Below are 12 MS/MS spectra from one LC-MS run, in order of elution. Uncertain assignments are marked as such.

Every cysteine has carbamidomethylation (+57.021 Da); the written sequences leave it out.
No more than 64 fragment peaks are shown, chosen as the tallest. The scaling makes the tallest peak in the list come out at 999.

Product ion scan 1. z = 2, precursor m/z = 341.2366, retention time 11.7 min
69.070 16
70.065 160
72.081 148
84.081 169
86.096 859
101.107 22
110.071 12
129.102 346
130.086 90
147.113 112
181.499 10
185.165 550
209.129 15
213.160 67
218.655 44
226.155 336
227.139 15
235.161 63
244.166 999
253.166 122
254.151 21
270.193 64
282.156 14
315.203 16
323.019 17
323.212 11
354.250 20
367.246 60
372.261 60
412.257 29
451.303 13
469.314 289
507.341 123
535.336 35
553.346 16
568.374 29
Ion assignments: no assignments
Peptide: unidentified

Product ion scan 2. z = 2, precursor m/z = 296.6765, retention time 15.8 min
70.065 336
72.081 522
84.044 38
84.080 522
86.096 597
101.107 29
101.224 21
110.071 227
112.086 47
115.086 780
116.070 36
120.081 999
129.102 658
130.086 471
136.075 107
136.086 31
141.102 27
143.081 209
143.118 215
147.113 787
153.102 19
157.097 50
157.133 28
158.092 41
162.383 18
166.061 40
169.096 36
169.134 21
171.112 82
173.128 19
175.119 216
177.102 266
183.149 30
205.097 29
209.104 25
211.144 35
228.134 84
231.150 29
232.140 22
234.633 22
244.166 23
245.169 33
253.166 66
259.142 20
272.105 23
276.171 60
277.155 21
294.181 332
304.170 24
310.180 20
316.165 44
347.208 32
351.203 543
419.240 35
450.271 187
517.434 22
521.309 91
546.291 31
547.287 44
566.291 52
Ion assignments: no assignments
Peptide: no reliable match

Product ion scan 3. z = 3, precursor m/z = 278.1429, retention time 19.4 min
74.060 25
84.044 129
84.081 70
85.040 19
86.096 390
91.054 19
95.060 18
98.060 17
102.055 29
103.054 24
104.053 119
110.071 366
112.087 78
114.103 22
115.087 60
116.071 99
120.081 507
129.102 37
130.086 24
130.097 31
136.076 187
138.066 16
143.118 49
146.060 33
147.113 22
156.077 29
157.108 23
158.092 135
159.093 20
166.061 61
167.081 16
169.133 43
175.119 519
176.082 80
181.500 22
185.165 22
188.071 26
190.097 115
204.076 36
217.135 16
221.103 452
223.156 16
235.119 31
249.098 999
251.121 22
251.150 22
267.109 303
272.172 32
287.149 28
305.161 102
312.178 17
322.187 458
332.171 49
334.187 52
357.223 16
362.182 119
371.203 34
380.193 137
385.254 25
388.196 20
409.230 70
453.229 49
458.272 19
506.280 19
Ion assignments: no assignments
Peptide: unknown

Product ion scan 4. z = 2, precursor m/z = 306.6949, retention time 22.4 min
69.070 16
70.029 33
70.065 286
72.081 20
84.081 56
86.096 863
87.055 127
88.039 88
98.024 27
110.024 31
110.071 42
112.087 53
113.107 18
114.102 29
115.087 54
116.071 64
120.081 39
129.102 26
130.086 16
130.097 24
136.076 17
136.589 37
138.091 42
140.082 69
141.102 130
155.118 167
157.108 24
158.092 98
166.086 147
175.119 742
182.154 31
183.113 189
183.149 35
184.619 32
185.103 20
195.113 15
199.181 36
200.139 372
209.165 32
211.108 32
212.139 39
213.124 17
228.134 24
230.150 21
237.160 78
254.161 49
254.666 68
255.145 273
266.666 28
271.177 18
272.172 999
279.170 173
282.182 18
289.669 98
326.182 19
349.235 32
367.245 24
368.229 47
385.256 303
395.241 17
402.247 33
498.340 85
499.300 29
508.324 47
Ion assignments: no assignments
Peptide: none found

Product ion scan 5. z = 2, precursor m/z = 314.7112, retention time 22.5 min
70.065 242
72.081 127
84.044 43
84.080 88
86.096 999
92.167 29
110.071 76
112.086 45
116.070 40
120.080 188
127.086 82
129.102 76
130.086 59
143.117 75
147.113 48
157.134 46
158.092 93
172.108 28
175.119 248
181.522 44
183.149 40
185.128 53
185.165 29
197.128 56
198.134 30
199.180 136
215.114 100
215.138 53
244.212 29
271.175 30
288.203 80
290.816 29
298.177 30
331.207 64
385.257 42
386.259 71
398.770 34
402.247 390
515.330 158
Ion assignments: no assignments
Peptide: unidentified

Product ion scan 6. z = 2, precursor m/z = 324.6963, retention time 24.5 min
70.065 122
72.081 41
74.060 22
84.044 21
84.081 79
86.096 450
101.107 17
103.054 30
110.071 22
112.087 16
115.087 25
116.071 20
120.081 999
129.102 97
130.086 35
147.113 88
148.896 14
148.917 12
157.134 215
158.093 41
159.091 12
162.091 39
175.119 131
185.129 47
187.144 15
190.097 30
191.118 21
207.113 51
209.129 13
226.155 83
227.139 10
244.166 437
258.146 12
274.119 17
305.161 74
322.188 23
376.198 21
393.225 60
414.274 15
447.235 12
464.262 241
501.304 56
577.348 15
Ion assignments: no assignments
Peptide: no peptide assigned

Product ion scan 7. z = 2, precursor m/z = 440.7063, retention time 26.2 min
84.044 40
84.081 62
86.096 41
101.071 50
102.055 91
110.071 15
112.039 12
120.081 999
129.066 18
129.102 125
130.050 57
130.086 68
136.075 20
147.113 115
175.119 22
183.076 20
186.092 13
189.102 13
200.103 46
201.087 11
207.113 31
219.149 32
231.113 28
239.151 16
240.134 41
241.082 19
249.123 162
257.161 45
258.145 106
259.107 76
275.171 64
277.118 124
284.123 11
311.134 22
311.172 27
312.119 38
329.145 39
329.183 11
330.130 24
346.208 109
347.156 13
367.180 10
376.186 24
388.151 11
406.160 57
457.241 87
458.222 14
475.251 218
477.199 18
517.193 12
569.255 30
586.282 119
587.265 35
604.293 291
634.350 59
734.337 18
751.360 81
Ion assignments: [(147.11, "y1+"), (751.36, "y6+"), (376.19, "y6++"), (201.09, "b2+"), (330.13, "b3+"), (129.10, "y1-H2O+"), (130.09, "y1-NH3+"), (734.34, "y6-NH3+"), (367.18, "y6-H2O++"), (183.08, "b2-H2O+"), (312.12, "b3-H2O+"), (102.06, "a1+"), (84.04, "E-H2O immonium"), (84.08, "K-NH3 immonium")]
Peptide: EAEEM[+15.9949]KK
Probability correct: 0.45
Runners-up: EKAEEM[+15.9949]K (0.10); KEAEEM[+15.9949]K (0.05); anything else (0.40)

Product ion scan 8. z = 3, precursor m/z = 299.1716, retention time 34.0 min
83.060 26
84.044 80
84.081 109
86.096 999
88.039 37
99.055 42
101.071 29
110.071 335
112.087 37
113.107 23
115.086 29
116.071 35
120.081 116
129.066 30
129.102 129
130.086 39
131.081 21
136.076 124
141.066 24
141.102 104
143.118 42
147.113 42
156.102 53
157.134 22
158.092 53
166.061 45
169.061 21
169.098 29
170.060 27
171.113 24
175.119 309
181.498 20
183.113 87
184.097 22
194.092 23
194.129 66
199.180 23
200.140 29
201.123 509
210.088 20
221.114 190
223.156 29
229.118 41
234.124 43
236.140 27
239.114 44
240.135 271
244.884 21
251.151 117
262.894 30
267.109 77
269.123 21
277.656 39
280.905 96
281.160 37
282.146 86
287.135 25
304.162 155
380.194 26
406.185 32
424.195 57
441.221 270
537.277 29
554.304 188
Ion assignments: [(175.12, "y1+"), (304.16, "y2+"), (441.22, "y3+"), (221.11, "y3++"), (554.30, "y4+"), (277.66, "y4++"), (229.12, "b2+"), (158.09, "y1-NH3+"), (287.14, "y2-NH3+"), (424.20, "y3-NH3+"), (537.28, "y4-NH3+"), (201.12, "a2+"), (223.16, "int(LH-CO)"), (239.11, "int(HE-CO)"), (251.15, "int(LH)"), (267.11, "int(HE)"), (380.19, "int(LHE)"), (84.04, "E-H2O immonium"), (86.10, "L/I immonium"), (88.04, "D immonium"), (110.07, "H immonium"), (112.09, "R-NH3 immonium")]
Peptide: LDLLHER
Probability correct: 0.85
Runners-up: anything else (0.15)

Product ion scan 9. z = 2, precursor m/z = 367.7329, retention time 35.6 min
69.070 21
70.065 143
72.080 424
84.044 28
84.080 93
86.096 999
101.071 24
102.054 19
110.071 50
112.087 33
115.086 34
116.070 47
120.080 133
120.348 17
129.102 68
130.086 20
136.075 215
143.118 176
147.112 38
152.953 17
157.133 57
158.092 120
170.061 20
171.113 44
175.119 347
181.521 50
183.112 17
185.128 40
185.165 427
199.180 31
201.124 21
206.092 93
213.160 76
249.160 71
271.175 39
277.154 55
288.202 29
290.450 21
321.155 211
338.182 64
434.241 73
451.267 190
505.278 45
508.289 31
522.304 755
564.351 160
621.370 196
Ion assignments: no assignments
Peptide: no reliable match

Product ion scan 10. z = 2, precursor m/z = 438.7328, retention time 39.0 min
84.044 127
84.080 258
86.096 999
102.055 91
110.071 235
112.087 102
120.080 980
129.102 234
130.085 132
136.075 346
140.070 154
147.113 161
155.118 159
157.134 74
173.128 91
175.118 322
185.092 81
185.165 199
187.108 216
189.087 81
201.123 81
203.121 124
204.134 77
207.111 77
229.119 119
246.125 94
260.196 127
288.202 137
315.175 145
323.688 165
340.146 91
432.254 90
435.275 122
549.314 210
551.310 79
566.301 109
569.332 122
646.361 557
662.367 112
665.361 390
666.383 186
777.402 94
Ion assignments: [(175.12, "y1+"), (288.20, "y2+"), (435.28, "y3+"), (549.31, "y4+"), (646.36, "y5+"), (323.69, "y5++"), (315.18, "y5-NH3++"), (102.06, "a1+"), (84.04, "E-H2O immonium"), (86.10, "L/I immonium"), (112.09, "R-NH3 immonium"), (120.08, "F immonium")]
Peptide: ETPNFLR
Probability correct: 0.85
Runners-up: anything else (0.15)

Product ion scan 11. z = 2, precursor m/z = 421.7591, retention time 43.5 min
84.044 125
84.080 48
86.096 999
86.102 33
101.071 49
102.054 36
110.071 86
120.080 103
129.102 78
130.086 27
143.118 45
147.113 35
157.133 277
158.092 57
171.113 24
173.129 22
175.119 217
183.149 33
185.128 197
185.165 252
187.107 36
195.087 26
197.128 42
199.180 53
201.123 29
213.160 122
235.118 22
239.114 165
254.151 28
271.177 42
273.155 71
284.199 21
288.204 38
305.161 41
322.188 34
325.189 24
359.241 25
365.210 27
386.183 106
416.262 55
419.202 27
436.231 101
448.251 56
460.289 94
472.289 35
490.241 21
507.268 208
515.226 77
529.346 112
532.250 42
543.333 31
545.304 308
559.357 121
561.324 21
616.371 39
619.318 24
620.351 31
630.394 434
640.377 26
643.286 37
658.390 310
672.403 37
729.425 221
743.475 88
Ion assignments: [(175.12, "y1+"), (288.20, "y2+"), (416.26, "y3+"), (529.35, "y4+"), (658.39, "y5+"), (729.43, "y6+"), (185.13, "b2+"), (158.09, "y1-NH3+"), (271.18, "y2-NH3+"), (640.38, "y5-H2O+"), (157.13, "a2+"), (84.04, "E-H2O immonium"), (86.10, "L/I immonium"), (101.07, "Q immonium"), (102.05, "E immonium")]
Peptide: LAELQLR
Probability correct: 0.95
Likely co-fragmented peptide: THFEQIANFR (3+, m/z 421.55): b2+ 239.11, y2+ 322.19, b3+ 386.18, y3+ 436.23, y4+ 507.27, b4+ 515.23, y5+ 620.35, b5+ 643.29

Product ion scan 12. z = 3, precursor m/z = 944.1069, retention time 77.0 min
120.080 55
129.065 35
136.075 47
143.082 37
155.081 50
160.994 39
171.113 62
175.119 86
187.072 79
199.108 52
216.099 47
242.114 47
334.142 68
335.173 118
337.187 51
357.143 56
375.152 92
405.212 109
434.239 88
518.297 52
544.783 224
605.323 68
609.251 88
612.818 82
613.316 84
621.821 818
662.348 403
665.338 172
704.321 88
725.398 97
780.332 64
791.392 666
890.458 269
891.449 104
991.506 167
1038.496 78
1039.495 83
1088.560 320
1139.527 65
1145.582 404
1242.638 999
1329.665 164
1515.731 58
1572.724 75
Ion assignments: [(175.12, "y1+"), (405.21, "y3+"), (518.30, "y4+"), (605.32, "y5+"), (704.32, "b6+"), (609.25, "b12-NH3++")]
Peptide: KESTEEAGSSDLAKALGAM[+15.9949]DM[+15.9949]ASLETR
Probability correct: 0.55
Runners-up: anything else (0.45)

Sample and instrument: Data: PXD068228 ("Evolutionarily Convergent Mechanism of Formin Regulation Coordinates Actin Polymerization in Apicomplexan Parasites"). Sampled organism(s): Toxoplasma gondii ME49. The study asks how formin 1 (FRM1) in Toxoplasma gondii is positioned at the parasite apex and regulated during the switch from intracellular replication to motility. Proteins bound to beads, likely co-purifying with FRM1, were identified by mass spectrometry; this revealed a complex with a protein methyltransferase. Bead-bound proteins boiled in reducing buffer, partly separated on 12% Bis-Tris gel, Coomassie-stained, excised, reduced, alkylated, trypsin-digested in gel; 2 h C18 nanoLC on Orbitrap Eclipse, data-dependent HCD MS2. The protease used was trypsin. Analysis was carried out on Orbitrap Eclipse.